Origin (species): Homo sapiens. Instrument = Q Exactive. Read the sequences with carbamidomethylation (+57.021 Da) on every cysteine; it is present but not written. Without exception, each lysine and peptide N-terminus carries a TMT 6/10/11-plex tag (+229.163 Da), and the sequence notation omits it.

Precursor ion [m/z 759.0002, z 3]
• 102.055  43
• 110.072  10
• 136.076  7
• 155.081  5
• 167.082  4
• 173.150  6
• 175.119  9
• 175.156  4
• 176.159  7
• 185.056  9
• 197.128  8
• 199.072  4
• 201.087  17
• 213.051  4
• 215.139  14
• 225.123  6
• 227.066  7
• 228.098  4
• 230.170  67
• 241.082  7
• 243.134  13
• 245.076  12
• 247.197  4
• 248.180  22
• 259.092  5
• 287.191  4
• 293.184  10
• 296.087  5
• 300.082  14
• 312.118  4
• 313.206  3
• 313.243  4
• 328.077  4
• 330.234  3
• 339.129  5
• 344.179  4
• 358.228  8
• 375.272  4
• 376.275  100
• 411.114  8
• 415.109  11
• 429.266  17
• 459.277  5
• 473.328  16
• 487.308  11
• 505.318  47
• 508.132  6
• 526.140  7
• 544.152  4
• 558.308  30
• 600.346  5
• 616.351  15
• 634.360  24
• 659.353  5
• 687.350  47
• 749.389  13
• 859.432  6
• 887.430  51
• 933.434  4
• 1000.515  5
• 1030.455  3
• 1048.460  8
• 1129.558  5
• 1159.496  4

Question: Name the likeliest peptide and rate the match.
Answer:
1. GAAEEAELEDS(ph)DDEEK [99%]

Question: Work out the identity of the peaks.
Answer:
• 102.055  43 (E immonium)
• 110.072  10 (none)
• 136.076  7 (none)
• 155.081  5 (none)
• 167.082  4 (none)
• 173.150  6 (none)
• 175.119  9 (none)
• 175.156  4 (none)
• 176.159  7 (none)
• 185.056  9 (none)
• 197.128  8 (none)
• 199.072  4 (none)
• 201.087  17 (int. AE)
• 213.051  4 (none)
• 215.139  14 (int. EL-CO)
• 225.123  6 (int. EL-H2O)
• 227.066  7 (int. ED-H2O)
• 228.098  4 (none)
• 230.170  67 (whole tag)
• 241.082  7 (int. EE-H2O)
• 243.134  13 (int. EL)
• 245.076  12 (int. ED)
• 247.197  4 (none)
• 248.180  22 (none)
• 259.092  5 (int. EE)
• 287.191  4 (b1)
• 293.184  10 (none)
• 296.087  5 (none)
• 300.082  14 (none)
• 312.118  4 (none)
• 313.206  3 (none)
• 313.243  4 (none)
• 328.077  4 (none)
• 330.234  3 (a2)
• 339.129  5 (none)
• 344.179  4 (none)
• 358.228  8 (b2)
• 375.272  4 (none)
• 376.275  100 (y1)
• 411.114  8 (none)
• 415.109  11 (none)
• 429.266  17 (b3)
• 459.277  5 (none)
• 473.328  16 (none)
• 487.308  11 (y2-H2O)
• 505.318  47 (y2)
• 508.132  6 (none)
• 526.140  7 (none)
• 544.152  4 (none)
• 558.308  30 (b4)
• 600.346  5 (none)
• 616.351  15 (y3-H2O)
• 634.360  24 (y3)
• 659.353  5 (a5)
• 687.350  47 (b5)
• 749.389  13 (y4)
• 859.432  6 (a7)
• 887.430  51 (b7)
• 933.434  4 (y6-H3PO4)
• 1000.515  5 (b8)
• 1030.455  3 (none)
• 1048.460  8 (y7-H3PO4)
• 1129.558  5 (b9)
• 1159.496  4 (none)

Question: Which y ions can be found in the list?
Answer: y1, y2, y3 and y4.